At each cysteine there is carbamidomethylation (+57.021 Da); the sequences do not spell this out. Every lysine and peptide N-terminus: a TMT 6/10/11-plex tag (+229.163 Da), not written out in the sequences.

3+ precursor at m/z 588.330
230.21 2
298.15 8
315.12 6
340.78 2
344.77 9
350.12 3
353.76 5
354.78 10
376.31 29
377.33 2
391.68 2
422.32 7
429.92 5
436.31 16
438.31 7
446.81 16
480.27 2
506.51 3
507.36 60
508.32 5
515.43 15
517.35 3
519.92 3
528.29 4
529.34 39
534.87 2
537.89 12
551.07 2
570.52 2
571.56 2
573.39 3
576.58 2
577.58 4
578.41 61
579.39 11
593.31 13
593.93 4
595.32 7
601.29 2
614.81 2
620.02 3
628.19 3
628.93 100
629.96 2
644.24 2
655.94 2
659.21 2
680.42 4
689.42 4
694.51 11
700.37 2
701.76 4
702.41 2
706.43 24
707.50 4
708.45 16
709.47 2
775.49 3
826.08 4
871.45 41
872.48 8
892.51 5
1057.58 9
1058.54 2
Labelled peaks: 298.15 b3(2+) | 353.76 y4(2+) | 354.78 b4(2+) | 376.31 y1 | 377.33 y1 iso1 | 436.31 b5(2+) | 446.81 y5(2+) | 507.36 y2 | 508.32 y2 iso1 | 528.29 y6(2+) | 529.34 b6(2+) | 578.41 y3 | 579.39 y3 iso1 | 593.31 b7(2+) | 595.32 b3 | 628.93 b8(2+) | 680.42 a4 | 689.42 y4-NH3 | 694.51 b9(2+) | 706.43 y4 | 707.50 y4 iso1 | 708.45 b4 | 709.47 b4 iso1 | 871.45 b5 | 872.48 b5 iso1 | 892.51 y5 | 1057.58 b6 | 1058.54 b6 iso1
Interpretation: LHDLYWQAMK, 0.99
Theoretical neutral mass: 1761.9642 Da | Share of listed intensity explained: 79% | Bond coverage: 7 of 9 | Taxon: Homo sapiens | Observed mass: 1761.968 Da

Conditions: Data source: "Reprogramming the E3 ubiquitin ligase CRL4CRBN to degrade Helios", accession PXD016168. Sample organism: Homo sapiens. Recorded for this sample: run type: fraction series; strain: Jurkat; material: cells; health: T-cell acute lymphoblastic leukemia cell line; time: 4 hours; tmt channels: vehicle (DMSO) x3, ALV1 1 µM, ALV2 1 µM; fraction: 1. Protease for the digest: trypsin. The instrument in this experiment was Orbitrap Fusion Lumos; ions were fragmented by CID. Expect fragment mass errors of up to 0.5 m/z.